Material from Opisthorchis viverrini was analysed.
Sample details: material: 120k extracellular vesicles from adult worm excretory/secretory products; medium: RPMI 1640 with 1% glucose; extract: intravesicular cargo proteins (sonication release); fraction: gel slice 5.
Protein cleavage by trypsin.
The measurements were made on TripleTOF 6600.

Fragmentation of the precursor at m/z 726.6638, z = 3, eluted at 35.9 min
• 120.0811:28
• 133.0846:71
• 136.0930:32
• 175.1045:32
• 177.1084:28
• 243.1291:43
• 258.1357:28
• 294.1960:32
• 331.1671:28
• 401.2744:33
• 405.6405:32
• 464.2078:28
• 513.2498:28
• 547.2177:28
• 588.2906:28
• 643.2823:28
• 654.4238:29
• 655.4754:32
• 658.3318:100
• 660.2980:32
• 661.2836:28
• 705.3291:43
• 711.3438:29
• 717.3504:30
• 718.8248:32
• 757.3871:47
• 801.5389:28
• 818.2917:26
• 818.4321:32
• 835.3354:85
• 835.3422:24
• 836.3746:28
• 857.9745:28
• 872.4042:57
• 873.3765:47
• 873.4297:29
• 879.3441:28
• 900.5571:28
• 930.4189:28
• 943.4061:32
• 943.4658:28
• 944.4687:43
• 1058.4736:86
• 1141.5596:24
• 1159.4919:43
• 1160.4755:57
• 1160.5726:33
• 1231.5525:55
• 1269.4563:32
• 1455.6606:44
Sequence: ENSDFIELATDADVSNYFK, probability 90%
Elemental formula: C96H140N22O36
Monoisotopic mass: 2176.9801 Da
Bonds covered: 7 of 18
Protein match: ZZ-type domain-containing protein (T265_00358, A0A075A6D4)
Residues: 77-95
Species: Opisthorchis viverrini
Matched peaks:
• 120.0811:28 <Imm-F>
• 133.0846:71 <?>
• 136.0930:32 <?>
• 175.1045:32 <?>
• 177.1084:28 <?>
• 243.1291:43 <?>
• 258.1357:28 <?>
• 294.1960:32 <?>
• 331.1671:28 <?>
• 401.2744:33 <?>
• 405.6405:32 <?>
• 464.2078:28 <int(VSNY)>
• 513.2498:28 <?>
• 547.2177:28 <?>
• 588.2906:28 <?>
• 643.2823:28 <?>
• 654.4238:29 <?>
• 655.4754:32 <?>
• 658.3318:100 <y5+>
• 660.2980:32 <?>
• 661.2836:28 <?>
• 705.3291:43 <?>
• 711.3438:29 <?>
• 717.3504:30 <?>
• 718.8248:32 <?>
• 757.3871:47 <y6+>
• 801.5389:28 <?>
• 818.2917:26 <b7-NH3+>
• 818.4321:32 <?>
• 835.3354:85 <?>
• 835.3422:24 <b7+>
• 836.3746:28 <?>
• 857.9745:28 <?>
• 872.4042:57 <y7+>
• 873.3765:47 <?>
• 873.4297:29 <?>
• 879.3441:28 <?>
• 900.5571:28 <?>
• 930.4189:28 <b8-H2O+>
• 943.4061:32 <?>
• 943.4658:28 <y8+>
• 944.4687:43 <?>
• 1058.4736:86 <y9+>
• 1141.5596:24 <y10-H2O+>
• 1159.4919:43 <y10+>
• 1160.4755:57 <?>
• 1160.5726:33 <?>
• 1231.5525:55 <?>
• 1269.4563:32 <?>
• 1455.6606:44 <y13-NH3+>